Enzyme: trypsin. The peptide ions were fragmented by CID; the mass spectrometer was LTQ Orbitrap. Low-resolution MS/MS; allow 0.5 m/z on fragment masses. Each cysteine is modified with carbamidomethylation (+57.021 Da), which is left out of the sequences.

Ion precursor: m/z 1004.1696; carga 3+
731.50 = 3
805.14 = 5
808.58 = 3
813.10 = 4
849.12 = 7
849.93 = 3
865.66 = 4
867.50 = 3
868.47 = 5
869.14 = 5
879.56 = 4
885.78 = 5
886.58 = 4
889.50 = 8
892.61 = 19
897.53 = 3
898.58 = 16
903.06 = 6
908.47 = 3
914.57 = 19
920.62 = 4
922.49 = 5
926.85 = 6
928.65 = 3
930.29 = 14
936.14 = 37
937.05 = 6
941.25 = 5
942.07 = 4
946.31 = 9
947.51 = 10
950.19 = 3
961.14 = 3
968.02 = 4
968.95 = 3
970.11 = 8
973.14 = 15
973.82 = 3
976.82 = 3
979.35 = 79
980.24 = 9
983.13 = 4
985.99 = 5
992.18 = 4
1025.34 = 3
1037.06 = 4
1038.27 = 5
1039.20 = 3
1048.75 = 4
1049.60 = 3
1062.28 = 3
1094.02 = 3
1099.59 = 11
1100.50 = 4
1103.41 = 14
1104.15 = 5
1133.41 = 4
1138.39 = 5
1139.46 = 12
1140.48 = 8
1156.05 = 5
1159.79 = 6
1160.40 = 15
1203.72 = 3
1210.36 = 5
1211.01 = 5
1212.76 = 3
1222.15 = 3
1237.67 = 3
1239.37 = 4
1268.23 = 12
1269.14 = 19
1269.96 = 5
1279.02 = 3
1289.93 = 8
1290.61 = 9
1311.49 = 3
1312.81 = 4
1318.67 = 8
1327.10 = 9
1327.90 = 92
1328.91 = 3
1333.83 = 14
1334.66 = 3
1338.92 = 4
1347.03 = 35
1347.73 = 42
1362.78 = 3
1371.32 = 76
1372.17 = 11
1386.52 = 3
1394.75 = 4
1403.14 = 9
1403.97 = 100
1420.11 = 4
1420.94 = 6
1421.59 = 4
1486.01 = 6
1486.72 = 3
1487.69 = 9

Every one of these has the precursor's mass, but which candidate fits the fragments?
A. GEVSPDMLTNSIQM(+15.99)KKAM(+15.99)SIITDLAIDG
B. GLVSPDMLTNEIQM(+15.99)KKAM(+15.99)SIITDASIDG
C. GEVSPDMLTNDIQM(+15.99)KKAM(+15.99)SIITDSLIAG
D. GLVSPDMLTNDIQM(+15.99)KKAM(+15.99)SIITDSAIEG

Choice D, GLVSPDMLTNDIQM(+15.99)KKAM(+15.99)SIITDSAIEG.

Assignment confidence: 98%
Matched peaks: 898.58 [b25(3+)], 914.57 [b9 or y25(3+)], 936.14 [b26(3+)], 947.51 [y26(3+)], 979.35 [b27(3+)], 1099.59 [y20(2+)], 1103.41 [b20(2+)], 1160.40 [b21(2+)], 1268.23 [b23(2+)], 1318.67 [y24-H2O(2+)], 1327.90 [y24(2+)], 1347.03 [b25(2+)], 1371.32 [y25(2+)], 1403.97 [b26(2+)]